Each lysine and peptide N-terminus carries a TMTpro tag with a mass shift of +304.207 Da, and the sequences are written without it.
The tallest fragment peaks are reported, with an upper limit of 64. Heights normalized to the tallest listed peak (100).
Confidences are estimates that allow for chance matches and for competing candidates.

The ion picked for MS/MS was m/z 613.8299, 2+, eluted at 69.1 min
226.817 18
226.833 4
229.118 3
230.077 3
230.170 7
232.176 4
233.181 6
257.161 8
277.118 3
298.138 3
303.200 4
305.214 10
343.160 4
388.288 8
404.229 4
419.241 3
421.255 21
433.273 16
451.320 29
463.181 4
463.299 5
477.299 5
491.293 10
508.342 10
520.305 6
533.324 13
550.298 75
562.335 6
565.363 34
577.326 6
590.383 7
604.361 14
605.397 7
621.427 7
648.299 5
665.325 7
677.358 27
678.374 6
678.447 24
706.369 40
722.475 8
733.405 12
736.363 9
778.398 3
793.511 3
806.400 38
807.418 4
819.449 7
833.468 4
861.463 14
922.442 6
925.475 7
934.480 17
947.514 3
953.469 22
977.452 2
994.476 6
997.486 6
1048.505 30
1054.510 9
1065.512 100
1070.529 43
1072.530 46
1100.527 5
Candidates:
1) WADEFVR - 0.98
Mods: only the fixed ones; Chemical formula: C51[13C]7H84N12[15N]2O15; Theoretical neutral mass: 1225.6416 Da; Error: +3.0 ppm; Intensity explained: 29%; Cleavages seen: 5 of 6; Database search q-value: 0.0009; Protein: UDP-3-O-acyl-N-acetylglucosamine deacetylase (lpxC, Q6MKC0); Position in protein: 228-234; Taxon: Bdellovibrio bacteriovorus; Measured neutral mass: 1225.645 Da
Fragment ions:
550.298	y4
806.400	b4
677.358	b3
953.469	b5
421.255	y3
491.293	b1
305.214	whole tag
736.363	y6
257.161	y2-NH3
925.475	a5
665.325	y5
562.335	b2
463.299	a1
648.299	y5-NH3
404.229	y3-NH3
463.181	internal ADEF

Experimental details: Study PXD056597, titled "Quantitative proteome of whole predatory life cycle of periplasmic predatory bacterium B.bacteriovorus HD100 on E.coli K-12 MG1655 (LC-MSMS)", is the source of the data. The biological material was derived from Bdellovibrio bacteriovorus HD100. Conditions of this sample: strain: HD100 and K-12 MG1655; material: cell pellet; genotype: wild type; medium: Ca/HEPES buffer. Proteins were subjected to digestion with trypsin. Instrument used: Orbitrap Fusion Lumos.